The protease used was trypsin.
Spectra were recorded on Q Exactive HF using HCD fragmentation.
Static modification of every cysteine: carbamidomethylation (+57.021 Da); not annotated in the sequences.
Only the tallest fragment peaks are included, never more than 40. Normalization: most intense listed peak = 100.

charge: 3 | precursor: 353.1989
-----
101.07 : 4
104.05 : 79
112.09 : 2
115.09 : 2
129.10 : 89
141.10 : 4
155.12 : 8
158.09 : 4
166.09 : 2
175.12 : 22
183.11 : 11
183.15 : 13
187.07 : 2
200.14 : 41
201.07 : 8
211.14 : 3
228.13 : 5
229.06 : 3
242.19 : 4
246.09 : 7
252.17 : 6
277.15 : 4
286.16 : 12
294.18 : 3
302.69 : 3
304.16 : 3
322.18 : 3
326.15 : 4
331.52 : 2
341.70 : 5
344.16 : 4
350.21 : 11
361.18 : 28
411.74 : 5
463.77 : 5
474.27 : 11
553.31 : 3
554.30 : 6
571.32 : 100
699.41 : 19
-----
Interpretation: MNIKPIGER (0.99)
Modifications: none
Monoisotopic mass: 1056.5750 Da
Mass error: -0.1 ppm
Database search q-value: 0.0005
Observed mass: 1056.575 Da
Order taken from the database: none
Ion assignments: immonium M at 104.05, immonium R-NH3 at 112.09, y1-NH3 at 158.09, y1 at 175.12, PI-CO internal at 183.15, GE internal at 187.07, NI-CO internal at 200.14, PI internal at 211.14, NI internal at 228.13, b2-NH3 at 229.06, IK internal at 242.19, b2 at 246.09, y5 2+ at 286.16, y2 at 304.16, y6-NH3 2+ at 341.70, y3-NH3 at 344.16, y6 2+ at 350.21, y3 at 361.18, y8 2+ at 463.77, y4 at 474.27, y5-H2O at 553.31, y5-NH3 at 554.30, y5 at 571.32, y6 at 699.41